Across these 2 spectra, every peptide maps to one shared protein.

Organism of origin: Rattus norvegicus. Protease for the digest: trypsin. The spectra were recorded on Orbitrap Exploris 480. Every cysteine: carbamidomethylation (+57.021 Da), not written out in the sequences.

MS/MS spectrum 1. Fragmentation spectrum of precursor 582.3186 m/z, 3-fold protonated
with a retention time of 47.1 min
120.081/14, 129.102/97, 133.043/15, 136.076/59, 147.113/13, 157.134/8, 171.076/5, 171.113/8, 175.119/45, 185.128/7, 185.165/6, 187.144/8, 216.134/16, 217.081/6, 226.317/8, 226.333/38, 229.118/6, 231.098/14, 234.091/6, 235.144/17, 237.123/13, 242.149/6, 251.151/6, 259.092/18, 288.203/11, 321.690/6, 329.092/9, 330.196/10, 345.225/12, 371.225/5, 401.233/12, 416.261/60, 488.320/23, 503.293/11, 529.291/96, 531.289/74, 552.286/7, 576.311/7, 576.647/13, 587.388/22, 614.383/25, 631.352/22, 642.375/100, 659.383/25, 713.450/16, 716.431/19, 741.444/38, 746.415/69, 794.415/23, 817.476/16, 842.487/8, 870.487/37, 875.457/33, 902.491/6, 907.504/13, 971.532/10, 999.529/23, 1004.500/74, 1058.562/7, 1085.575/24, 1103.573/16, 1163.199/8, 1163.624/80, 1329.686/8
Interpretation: RMLQLVEESKDAGIR
Estimated confidence: 99%
Identified fragments: 171.113 (internal GI), 175.119 (y1+), 216.134 (internal SK), 217.081 (internal ES), 229.118 (internal VE), 231.098 (internal EE-CO), 242.149 (internal LQ), 259.092 (internal EE), 288.203 (y2+), 321.690 (b5++), 330.196 (y6++), 345.225 (y3+), 371.225 (b6++), 401.233 (b3+), 416.261 (y4+), 529.291 (b4+), 531.289 (y5+), 552.286 (y10++), 576.311 (p-H2O+++), 576.647 (p-NH3+++), 614.383 (a5+), 642.375 (b5+), 659.383 (y6+), 713.450 (a6+), 741.444 (b6+), 746.415 (y7+), 842.487 (a7+), 870.487 (b7+), 875.457 (y8+), 971.532 (a8+), 999.529 (b8+), 1004.500 (y9+), 1103.573 (y10+), 1329.686 (b11+)
Probably mixed in: EGCTEVSLLR, 2+, precursor 582.29. Ions: 488.320 (y4+), 587.388 (y5+), 716.431 (y6+), 817.476 (y7+)

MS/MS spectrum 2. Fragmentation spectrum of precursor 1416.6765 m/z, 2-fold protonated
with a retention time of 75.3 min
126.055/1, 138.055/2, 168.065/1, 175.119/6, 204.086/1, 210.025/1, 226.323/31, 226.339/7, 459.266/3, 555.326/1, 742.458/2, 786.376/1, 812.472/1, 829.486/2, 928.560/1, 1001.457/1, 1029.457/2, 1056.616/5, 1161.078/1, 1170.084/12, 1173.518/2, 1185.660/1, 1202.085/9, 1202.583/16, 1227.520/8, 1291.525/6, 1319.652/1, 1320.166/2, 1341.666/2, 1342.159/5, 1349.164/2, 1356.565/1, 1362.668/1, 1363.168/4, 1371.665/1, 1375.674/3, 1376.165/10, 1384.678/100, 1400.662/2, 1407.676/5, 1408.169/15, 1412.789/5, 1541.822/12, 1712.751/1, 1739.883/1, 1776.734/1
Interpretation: VTNDARENEM[Oxidation]DENLEQVSGIIGNLR
Estimated confidence: 99%
Identified fragments: 175.119 (y1+), 459.266 (y4+), 555.326 (y5-NH3+), 742.458 (y7+), 786.376 (b7+), 812.472 (y8-NH3+), 829.486 (y8+), 928.560 (y9+), 1029.457 (b9+), 1056.616 (y10+), 1170.084 (y21-CH4SO++), 1185.660 (y11+), 1202.085 (y21++), 1202.583 (y21++ isotope), 1227.520 (b11-CH4SO+), 1291.525 (b11+), 1356.565 (b12-CH4SO+), 1384.678 (p-CH4SO++), 1407.676 (p-H2O++), 1408.169 (p-NH3++), 1412.789 (y13+), 1541.822 (y14+), 1739.883 (y16-CH4SO+), 1776.734 (b15+)

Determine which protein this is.
Synaptosomal-associated protein 25 (Snap25, P60881).

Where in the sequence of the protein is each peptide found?
RMLQLVEESKDAGIR (31-45), VTNDARENEMDENLEQVSGIIGNLR (137-161).

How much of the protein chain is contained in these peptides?
19% of the sequence (40 out of 206 residues).